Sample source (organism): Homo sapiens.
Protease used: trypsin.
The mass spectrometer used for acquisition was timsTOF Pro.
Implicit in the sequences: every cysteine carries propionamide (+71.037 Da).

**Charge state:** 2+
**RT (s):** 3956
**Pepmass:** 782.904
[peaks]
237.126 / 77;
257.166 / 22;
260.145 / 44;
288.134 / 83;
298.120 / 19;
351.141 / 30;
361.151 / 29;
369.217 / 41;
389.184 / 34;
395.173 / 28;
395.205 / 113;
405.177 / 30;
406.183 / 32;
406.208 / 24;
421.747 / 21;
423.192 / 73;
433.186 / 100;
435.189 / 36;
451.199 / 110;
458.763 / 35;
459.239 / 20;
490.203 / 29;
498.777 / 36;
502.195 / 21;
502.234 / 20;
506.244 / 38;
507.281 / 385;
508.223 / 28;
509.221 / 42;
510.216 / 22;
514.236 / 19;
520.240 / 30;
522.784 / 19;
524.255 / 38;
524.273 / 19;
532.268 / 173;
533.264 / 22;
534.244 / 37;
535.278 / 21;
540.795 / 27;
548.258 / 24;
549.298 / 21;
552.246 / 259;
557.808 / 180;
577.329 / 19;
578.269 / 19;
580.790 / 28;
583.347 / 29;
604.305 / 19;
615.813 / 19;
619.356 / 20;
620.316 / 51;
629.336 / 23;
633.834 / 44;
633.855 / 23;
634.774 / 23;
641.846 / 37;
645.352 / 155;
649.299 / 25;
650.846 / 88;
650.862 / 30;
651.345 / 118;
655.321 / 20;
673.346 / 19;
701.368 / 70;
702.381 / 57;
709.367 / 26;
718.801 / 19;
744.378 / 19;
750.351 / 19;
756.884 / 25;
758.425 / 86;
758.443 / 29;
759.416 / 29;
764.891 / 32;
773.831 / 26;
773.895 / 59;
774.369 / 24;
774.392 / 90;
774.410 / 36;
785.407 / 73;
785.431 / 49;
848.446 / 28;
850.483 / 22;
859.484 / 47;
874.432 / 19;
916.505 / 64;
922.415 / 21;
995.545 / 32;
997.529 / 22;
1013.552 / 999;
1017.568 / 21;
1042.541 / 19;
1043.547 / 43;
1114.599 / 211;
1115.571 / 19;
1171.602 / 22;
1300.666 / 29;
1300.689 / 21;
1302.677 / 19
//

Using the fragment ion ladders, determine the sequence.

Precursor m/z 782.904, charge 2+, neutral mass 1563.793 Da.

Here is the y series, read from the C-terminus and starting from water plus a proton (19.018):
y 395.205: +376.187 = residues not identified by this step
y 532.268: +137.063 = H
y 645.352: +113.084 = L/I
y 758.425: +113.073 = L/I
y 859.484: +101.059 = T
y 916.505: +57.021 = G
y 1013.552: +97.047 = P
y 1114.599: +101.047 = T
y 1300.689: +186.090 = W
Spacing between the final y ion and MH+: 264.11 = a gap that may be T + Y (this step gives no order)

b series read N-terminus first; origin at a proton (1.007):
b 451.199: +450.192 = residues not identified by this step
b 552.246: +101.047 = T
b 649.299: +97.053 = P

These steps get as far as [264.11]WTPGTLLH[376.187], leaving the gaps open. I and L are not distinguished.

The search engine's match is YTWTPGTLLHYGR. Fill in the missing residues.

The gap of 264.11 is YT, calculated 264.111.
The gap of 376.187 is YGR, calculated 376.186.
Calculated mass 1563.783 Da; observed 1563.793 Da.

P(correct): 0.99
Peak assignments:
- a2, 237.126
- int(TW), 288.134
- int(PGTL), 369.217
- int(TWT), 389.184
- y3, 395.205
- b3-H2O, 433.186
- b3, 451.199
- y9 2+, 507.281
- a4, 524.255
- y4, 532.268
- b4-H2O, 534.244
- y10-NH3 2+, 549.298
- b4, 552.246
- y10 2+, 557.808
- int(PGTLLH), 619.356
- y11-H2O 2+, 641.846
- y5, 645.352
- b5, 649.299
- y11 2+, 650.846
- y11 2+ iso1, 651.345
- y12 2+, 701.368
- y6, 758.425
- parent-H2O 2+, 773.895
- parent-NH3 2+, 774.392
- y7, 859.484
- y8, 916.505
- y9-H2O, 995.545
- y9, 1013.552
- y10, 1114.599
- y11, 1300.689